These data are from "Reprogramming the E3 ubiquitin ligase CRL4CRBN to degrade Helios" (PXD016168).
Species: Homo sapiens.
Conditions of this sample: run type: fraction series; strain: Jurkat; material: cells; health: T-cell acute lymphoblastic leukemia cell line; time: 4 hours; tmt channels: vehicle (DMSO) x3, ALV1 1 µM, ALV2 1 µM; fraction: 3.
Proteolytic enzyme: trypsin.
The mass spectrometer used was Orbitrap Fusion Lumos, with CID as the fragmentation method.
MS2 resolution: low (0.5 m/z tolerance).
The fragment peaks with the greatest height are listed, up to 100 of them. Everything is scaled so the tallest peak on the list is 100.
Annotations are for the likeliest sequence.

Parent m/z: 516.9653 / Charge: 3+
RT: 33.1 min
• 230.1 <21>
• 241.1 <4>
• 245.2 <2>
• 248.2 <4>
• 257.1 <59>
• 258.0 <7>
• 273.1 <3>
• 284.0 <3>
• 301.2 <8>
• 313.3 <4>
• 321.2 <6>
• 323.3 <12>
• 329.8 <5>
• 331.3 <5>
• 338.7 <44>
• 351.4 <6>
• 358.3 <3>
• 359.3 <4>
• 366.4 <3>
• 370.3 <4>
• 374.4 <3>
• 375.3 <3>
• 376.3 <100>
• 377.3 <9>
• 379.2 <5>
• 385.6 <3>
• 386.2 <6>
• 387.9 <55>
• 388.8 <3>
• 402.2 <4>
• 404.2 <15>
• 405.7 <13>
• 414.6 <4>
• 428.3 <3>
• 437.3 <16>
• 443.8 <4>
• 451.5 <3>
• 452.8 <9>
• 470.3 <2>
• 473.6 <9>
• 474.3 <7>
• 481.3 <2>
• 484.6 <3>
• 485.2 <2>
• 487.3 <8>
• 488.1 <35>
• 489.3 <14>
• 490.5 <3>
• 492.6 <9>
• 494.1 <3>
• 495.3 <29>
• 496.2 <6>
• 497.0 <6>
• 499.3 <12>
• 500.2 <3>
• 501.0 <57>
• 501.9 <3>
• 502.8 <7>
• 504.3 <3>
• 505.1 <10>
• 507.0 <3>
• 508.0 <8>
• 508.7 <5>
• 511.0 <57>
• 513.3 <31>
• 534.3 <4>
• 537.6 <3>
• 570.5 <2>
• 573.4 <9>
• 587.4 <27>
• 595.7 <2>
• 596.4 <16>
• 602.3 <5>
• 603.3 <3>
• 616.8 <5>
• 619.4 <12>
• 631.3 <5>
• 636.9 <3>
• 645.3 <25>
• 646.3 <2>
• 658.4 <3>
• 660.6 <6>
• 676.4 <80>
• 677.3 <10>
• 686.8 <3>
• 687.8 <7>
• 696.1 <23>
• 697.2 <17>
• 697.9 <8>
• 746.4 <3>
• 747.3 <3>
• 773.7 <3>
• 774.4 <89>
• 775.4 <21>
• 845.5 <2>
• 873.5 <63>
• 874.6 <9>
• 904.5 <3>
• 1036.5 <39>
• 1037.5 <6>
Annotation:
- y1, 376.3
- y2, 513.3
- y2++, 257.1
- y3, 676.4
- y3++, 338.7
- y5, 904.5
- y5++, 452.8
- y7++, 573.4
- y8++, 616.8
- b2, 404.2
- b4, 645.3
- b4++, 323.3
- b5, 774.4
- b5++, 387.9
- b6, 873.5
- b6++, 437.3
- b7, 1036.5
- b8++, 587.4
- y2-H2O, 495.3
- y3-H2O, 658.4
- b2-H2O, 386.2
- b3-H2O, 499.3
- a3, 489.3
- precursor-H2O+++, 511.0
- y1 isotope, 377.3
- y2-H2O isotope, 496.2
- b3-H2O isotope, 500.2
- b4 isotope, 646.3
- y3 isotope, 677.3
- b6 isotope, 874.6
- b7 isotope, 1037.5
Ranking:
1) [+229.1629]-SSLQEVYHK[+229.1629] (confidence 99%)
PTMs: a TMT 6/10/11-plex tag on the N-terminus and a TMT 6/10/11-plex tag on K9
Calculated monoisotopic mass: 1547.8713 Da
Explained intensity: 64%
Bonds covered: 7 of 8
Protein's organism: Homo sapiens
Neutral mass: 1547.874 Da
Peptide ends: one end was not made by the enzyme